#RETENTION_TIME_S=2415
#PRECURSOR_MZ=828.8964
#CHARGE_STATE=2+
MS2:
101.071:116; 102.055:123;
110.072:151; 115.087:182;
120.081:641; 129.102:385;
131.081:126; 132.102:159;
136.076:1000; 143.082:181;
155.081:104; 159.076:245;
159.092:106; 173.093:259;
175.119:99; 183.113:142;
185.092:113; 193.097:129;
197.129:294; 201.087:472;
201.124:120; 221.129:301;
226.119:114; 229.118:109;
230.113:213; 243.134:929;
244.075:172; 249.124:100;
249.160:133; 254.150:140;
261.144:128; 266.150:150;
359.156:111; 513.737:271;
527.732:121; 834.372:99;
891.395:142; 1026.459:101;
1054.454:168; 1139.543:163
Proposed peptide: TFDREGQGYISAAEL
Confidence in the match: fairly high
Elemental formula: C72H109N19O26 | Precursor error: -0.5 ppm | Matched intensity: 70% | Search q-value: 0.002 | Precursor neutral mass: 1655.778 Da | Termini: one end was not made by the enzyme | Order not fixed by the main ion series: T1-F2, D3-Q7, I10-A13
What each peak is: 101.071 Q immonium, 102.055 E immonium, 115.087 internal AA-CO, 120.081 F immonium, 131.081 internal SA-CO, 132.102 y_1, 136.076 Y immonium, 143.082 internal AA, 159.076 internal SA, 173.093 internal AE-CO, 183.113 internal IS-H2O, 201.087 internal AE, 201.124 internal IS, 221.129 a_2, 230.113 internal SAA, 243.134 y_2-H2O, 249.124 b_2, 261.144 y_2, 359.156 internal SAAE, 527.732 b_9(2+), 834.372 b_7, 891.395 b_8, 1026.459 a_9, 1054.454 b_9

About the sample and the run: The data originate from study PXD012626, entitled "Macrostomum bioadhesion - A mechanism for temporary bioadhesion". organism=Macrostomum lignano. Recorded for this sample: strain: DV1. Digested with trypsin. MS/MS on Q Exactive, fragmentation by HCD.